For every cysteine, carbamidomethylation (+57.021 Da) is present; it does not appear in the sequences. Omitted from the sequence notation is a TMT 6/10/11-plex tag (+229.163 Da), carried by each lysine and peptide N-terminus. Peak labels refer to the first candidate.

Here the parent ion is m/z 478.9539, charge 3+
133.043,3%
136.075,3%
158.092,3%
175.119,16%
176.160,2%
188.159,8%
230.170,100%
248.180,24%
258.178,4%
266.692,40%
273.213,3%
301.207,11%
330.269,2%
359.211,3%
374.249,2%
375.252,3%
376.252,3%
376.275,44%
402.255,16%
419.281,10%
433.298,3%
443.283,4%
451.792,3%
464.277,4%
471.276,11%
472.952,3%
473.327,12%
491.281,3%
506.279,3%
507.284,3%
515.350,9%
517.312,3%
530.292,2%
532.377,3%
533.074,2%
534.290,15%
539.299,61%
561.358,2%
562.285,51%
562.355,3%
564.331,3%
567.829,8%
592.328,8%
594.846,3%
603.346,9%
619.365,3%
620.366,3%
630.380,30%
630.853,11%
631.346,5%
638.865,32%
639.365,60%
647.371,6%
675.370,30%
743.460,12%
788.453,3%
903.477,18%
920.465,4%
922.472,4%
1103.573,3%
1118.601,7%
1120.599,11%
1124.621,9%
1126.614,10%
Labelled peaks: {"376.275": "y1 +K", "532.377": "y2 +R", "266.692": "y2++", "567.829": "y7++", "301.207": "b1 +A", "402.255": "b2 +T", "562.285": "b3 +C", "675.370": "b4 +L", "788.453": "b5 +L", "903.477": "b6 +D", "530.292": "b7++ +R", "515.350": "y2-NH3", "258.178": "y2-NH3++", "630.380": "y3-NH3", "743.460": "y4-NH3", "273.213": "a1", "534.290": "a3", "647.371": "a4", "472.952": "precursor-H2O+++", "133.043": "imm C(cam)", "230.170": "whole tag"}
Sequences that fit: {"ATCLLDRK": 0.99}
Chemical formula: C56[13C]8H113N15[15N]2O17S | Mass error: -2.2 ppm | Bond coverage: 7 of 7 | Taxon: Homo sapiens | Precursor neutral mass: 1433.840 Da

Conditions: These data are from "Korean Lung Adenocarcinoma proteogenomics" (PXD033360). Species sampled: Homo sapiens. The sample: material: lung tissue; clinical group: never-smoker lung adenocarcinoma without EGFR or ALK alteration; extract: tryptic peptides, high-pH reversed-phase fraction, global proteome; fraction: 13. For digestion, trypsin was used. Run on Q Exactive, fragmented with HCD.